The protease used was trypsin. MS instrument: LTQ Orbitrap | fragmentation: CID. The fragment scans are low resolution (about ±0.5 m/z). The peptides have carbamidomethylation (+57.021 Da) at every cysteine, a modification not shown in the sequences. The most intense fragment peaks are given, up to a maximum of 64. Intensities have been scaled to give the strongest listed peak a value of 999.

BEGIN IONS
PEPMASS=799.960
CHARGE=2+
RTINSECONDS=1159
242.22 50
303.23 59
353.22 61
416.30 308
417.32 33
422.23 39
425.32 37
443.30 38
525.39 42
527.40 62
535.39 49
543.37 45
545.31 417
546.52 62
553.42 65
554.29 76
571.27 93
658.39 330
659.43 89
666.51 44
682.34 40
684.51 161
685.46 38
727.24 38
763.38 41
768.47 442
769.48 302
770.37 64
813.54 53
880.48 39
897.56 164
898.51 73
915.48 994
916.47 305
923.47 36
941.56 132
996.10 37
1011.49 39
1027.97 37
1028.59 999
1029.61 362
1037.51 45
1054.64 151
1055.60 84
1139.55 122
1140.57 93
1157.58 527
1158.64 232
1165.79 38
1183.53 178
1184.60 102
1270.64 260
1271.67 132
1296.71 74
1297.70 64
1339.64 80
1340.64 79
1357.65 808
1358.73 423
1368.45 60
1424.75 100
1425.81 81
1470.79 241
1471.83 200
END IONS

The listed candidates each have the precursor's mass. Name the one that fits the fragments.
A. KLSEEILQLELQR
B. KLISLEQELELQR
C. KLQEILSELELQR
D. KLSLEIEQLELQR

Candidate D, KLSLEIEQLELQR.

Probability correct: 99%
Annotation: y2 (303.23), y3 (416.30), y4 (545.31), y5 (658.39), y7 (915.48), y8 (1028.59), y9 (1157.58), y10 (1270.64), y11 (1357.65), y12 (1470.79), b2 (242.22), b5 (571.27), b6 (684.51), b7 (813.54), b8 (941.56), b9 (1054.64), b10 (1183.53), b11 (1296.71), b12 (1424.75), y4-H2O (527.40), y7-H2O (897.56), y8-NH3 (1011.49), y9-H2O (1139.55), y11-H2O (1339.64), b4-NH3 (425.32), b5-H2O (553.42), b5-NH3 (554.29), b6-H2O (666.51), b8-H2O (923.47), b9-NH3 (1037.51), b10-H2O (1165.79), a5 (543.37), y3 M+1 (417.32), y5 M+1 (659.43), b6 M+1 (685.46), y7 M+1 (916.47), y8 M+1 (1029.61), b9 M+1 (1055.60), y9 M+1 (1158.64), b10 M+1 (1184.60), y10 M+1 (1271.67), b11 M+1 (1297.70), y11 M+1 (1358.73), b12 M+1 (1425.81), y12 M+1 (1471.83)